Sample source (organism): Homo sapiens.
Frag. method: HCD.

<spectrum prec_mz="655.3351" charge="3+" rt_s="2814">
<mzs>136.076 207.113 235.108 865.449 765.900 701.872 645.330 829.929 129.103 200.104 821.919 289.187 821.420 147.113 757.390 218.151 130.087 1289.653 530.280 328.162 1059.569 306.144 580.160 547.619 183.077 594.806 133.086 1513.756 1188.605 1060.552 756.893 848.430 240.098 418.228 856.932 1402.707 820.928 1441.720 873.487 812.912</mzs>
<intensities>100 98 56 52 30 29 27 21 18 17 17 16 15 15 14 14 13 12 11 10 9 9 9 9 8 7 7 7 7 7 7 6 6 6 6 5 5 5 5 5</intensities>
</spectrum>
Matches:
- AYAQQLTEWARRWRQ(+0.98) | almost certain, 98%
Mods: deamidation on Q15
Mass error: +1.1 ppm
Precursor neutral mass: 1962.983 Da
Residues the ladder does not order: A1-Y2, A10-Q15
Marked peaks:
| m/z | ion |
|---|---|
| 136.076 | Imm-Y |
| 207.113 | a(2) |
| 235.108 | b(2) |
| 865.449 | y(13)++ |
| 765.900 | y(11)++ |
| 701.872 | y(10)++ |
| 645.330 | y(9)++ |
| 829.929 | y(12)++ |
| 200.104 | internal-AQ |
| 821.919 | b(13)-H2O++ |
| 821.420 | y(12)-NH3++ |
| 757.390 | y(11)-NH3++ |
| 1289.653 | y(9) |
| 530.280 | y(7)++ |
| 328.162 | internal-AQQ |
| 1059.569 | y(7) |
| 306.144 | b(3) |
| 594.806 | y(8)++ |
| 1513.756 | y(11)-NH3 |
| 1188.605 | y(8) |
| 756.893 | y(11)-H2O++ |
| 856.932 | y(13)-NH3++ |
| 820.928 | y(12)-H2O++ |
| 873.487 | y(6) |